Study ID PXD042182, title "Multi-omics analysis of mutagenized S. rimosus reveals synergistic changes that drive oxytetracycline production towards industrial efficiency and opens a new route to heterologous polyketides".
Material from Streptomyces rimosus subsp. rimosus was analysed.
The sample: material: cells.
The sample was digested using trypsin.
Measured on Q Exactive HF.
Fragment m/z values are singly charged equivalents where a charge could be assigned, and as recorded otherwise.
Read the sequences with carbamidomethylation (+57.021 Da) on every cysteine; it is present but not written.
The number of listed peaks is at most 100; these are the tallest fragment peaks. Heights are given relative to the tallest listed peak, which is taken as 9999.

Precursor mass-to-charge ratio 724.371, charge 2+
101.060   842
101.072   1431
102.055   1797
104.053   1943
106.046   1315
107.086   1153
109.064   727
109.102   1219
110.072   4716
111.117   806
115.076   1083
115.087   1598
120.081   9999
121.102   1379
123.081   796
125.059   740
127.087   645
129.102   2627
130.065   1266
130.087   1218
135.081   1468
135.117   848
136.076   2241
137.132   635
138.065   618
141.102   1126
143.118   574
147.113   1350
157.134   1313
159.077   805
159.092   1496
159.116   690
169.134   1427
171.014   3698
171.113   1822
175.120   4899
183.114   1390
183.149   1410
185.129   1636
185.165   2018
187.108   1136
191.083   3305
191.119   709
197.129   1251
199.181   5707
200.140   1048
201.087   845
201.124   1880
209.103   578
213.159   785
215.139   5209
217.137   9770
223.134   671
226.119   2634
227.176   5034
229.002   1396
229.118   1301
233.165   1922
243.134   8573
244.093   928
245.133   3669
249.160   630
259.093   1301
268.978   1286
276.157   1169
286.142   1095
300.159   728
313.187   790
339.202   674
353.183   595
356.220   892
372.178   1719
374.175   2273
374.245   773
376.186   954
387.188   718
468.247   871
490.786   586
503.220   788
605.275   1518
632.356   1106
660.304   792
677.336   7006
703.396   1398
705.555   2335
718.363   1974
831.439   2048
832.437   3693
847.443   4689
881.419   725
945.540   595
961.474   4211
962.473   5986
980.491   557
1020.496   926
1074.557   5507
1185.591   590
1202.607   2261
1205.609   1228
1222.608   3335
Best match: LEMLEEAVQVMR (prob. 99%)
Mods: none
Molecular formula: C61H106N16O20S2
Calculated mass: 1446.7211 Da
Share of listed intensity explained: 24%
Cleavages seen: 7 of 11
Protein match: F420-dependent glucose-6-phosphate dehydrogenase (fgd4, A0ABY3YWL5)
Protein positions: 124-135
Neutral mass: 1446.727 Da
Residues the ladder does not order: L1-E2, V8-M11
Peak assignments: 175.120: y(1)+ +R | 632.356: y(5)+ | 703.396: y(6)+ +A | 832.437: y(7)+ +E | 961.474: y(8)+ +E | 1074.557: y(9)+ +L | 1205.609: y(10)+ +M | 243.134: b(2)+ +LE | 374.175: b(3)+ +M | 215.139: a(2)+ | 300.159: internal EAV | 372.178: internal LEE | 503.220: internal EMLE | 101.072: imm Q | 102.055: imm E | 104.053: imm M